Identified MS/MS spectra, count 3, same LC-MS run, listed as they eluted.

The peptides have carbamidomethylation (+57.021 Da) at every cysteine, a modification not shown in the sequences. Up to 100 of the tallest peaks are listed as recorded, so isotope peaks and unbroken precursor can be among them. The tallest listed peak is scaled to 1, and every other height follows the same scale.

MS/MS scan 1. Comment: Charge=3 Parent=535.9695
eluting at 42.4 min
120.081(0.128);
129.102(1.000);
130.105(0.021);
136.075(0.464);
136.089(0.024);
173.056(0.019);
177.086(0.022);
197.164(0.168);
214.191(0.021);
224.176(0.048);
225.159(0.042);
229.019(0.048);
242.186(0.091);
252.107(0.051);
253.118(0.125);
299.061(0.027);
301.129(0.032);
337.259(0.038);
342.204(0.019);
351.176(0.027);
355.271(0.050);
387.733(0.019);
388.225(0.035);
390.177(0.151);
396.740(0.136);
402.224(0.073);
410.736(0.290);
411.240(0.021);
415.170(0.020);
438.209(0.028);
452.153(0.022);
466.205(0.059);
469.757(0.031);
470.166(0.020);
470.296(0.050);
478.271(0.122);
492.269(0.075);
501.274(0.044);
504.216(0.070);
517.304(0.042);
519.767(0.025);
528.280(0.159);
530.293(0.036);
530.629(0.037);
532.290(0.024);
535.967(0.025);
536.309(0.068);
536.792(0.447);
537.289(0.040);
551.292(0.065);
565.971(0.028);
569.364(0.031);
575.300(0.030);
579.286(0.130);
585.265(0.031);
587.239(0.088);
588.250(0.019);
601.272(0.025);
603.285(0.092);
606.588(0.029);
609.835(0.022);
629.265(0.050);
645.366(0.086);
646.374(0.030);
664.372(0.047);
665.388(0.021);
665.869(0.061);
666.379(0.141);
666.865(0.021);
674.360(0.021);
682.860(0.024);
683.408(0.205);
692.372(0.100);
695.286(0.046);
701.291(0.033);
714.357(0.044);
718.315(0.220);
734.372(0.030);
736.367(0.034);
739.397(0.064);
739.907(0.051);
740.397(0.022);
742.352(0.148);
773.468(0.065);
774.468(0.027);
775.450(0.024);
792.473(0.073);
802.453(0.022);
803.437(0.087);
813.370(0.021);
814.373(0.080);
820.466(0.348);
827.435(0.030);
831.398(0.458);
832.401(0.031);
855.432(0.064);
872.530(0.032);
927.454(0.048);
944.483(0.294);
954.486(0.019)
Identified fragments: 120.081 -> imm F; 645.366 -> y5; 773.468 -> y6; 739.397 -> y12^2+; 665.869 -> y11^2+; 517.304 -> y4; 530.629 -> prec-NH3^3+ isotope; 530.293 -> prec-NH3^3+; 872.530 -> y7; 734.372 -> b6; 646.374 -> y5 isotope; 774.468 -> y6 isotope; 535.967 -> prec^3+
Peptide: KFTEEVVKQTQRI
How sure: fairly high, 85%
Elemental formula: C71H120N20O22
Theoretical neutral mass: 1604.8886 Da
Explained intensity: 8%
Organism: Homo sapiens
Another precursor seems to contribute: KLIDVNHYA [z=2] - 242.186 -> b2; 253.118 -> y2; 355.271 -> b3; 390.177 -> y3; 470.296 -> b4; 504.216 -> y4; 569.364 -> b5; 603.285 -> y5; 683.408 -> b6; 718.315 -> y6; 820.466 -> b7; 831.398 -> y7; 944.483 -> y8

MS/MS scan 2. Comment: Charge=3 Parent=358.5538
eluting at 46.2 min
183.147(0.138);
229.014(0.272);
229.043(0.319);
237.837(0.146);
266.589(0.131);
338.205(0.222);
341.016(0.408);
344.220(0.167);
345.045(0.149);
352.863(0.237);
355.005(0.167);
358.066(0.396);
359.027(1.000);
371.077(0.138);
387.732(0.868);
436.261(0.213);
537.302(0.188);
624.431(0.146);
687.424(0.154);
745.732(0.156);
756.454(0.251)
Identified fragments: 387.732 -> b7^2+; 756.454 -> b7-H2O; 436.261 -> b8^2+; 344.220 -> b6^2+; 687.424 -> b6
Peptide: KGRVFVSPLA
How sure: fairly high, 90%
Elemental formula: C50H84N14O12
Theoretical neutral mass: 1072.6393 Da
Explained intensity: 28%
Organism: Homo sapiens

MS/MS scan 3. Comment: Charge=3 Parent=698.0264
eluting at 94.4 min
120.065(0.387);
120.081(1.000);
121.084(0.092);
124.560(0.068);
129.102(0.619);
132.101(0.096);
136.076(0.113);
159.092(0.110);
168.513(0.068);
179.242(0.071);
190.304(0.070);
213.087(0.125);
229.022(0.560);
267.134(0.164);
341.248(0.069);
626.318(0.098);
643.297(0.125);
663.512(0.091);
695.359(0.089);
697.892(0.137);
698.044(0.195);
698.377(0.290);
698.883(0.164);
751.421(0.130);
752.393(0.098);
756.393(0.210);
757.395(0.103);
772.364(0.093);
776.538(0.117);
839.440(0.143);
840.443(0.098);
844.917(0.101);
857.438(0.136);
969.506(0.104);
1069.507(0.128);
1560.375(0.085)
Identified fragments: 120.081 -> imm F; 120.065 -> y1; 756.393 -> b6; 267.134 -> y2; 839.440 -> b7-H2O; 857.438 -> b7; 1069.507 -> b9; 643.297 -> b5; 213.087 -> int. PD; 136.076 -> imm Y; 159.092 -> imm W; 757.395 -> b6 isotope; 840.443 -> b7-H2O isotope; 121.084 -> imm F isotope
Peptide: KTYSYLTPDLWKETVFT
How sure: fairly high, 90%
Elemental formula: C100H146N20O29
Theoretical neutral mass: 2091.0565 Da
Explained intensity: 46%
Organism: Homo sapiens

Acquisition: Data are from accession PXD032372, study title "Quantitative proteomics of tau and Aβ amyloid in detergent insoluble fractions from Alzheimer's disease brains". The analysed material came from Homo sapiens. Experimental condition: material: frontal cortex; clinical group: Alzheimer's disease. The peptides come from proteins digested with Lys-N. Peptides were fragmented with HCD and the spectra were recorded on Orbitrap Eclipse.